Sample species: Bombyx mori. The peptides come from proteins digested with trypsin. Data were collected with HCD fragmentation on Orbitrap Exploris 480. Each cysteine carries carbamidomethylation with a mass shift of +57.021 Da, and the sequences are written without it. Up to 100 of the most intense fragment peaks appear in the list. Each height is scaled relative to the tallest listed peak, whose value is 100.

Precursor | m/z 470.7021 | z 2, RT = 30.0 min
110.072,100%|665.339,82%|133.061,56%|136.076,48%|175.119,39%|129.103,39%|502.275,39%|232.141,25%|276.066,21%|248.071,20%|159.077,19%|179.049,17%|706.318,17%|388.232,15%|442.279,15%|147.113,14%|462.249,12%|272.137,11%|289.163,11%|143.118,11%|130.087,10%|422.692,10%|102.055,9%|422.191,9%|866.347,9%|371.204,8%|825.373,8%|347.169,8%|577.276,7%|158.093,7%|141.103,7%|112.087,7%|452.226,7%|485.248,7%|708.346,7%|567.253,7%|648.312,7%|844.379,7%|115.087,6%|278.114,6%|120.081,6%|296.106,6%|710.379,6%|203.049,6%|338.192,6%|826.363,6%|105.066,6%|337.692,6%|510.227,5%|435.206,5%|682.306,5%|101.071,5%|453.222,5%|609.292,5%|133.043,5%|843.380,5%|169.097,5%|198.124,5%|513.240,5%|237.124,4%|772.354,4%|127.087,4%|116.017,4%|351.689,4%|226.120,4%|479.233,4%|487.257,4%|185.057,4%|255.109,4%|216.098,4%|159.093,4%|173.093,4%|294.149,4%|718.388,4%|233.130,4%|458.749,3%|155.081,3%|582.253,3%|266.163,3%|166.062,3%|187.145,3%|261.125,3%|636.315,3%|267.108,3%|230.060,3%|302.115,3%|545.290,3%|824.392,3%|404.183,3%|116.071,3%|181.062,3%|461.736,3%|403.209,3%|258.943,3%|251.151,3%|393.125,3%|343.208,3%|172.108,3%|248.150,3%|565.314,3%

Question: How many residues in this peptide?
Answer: It has 7 residues.

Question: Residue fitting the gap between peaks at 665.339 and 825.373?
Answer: Here the gap is 160.034, a match for cysteine (C) with carbamidomethylation with its residue mass of 160.031.

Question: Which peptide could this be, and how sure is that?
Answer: DCYNVNR (confidence 0.99)

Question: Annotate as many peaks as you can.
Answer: 175.119 [y(1)+], 289.163 [y(2)+], 388.232 [y(3)+], 502.275 [y(4)+], 665.339 [y(5)+], 825.373 [y(6)+], 276.066 [b(2)+], 158.093 [y(1)-NH3+], 272.137 [y(2)-NH3+], 371.204 [y(3)-NH3+], 485.248 [y(4)-NH3+], 648.312 [y(5)-NH3+], 248.071 [a(2)+], 112.087 [imm R-NH3], 133.043 [imm C(cam)], 136.076 [imm Y]
Apparently also in the isolation window: HKADIHEDWTR [z=3] - 266.163 [b(2)+], 452.226 [b(4)+], 462.249 [y(3)+], 565.314 [b(5)+], 577.276 [y(4)+], 706.318 [y(5)+], 843.380 [y(6)+]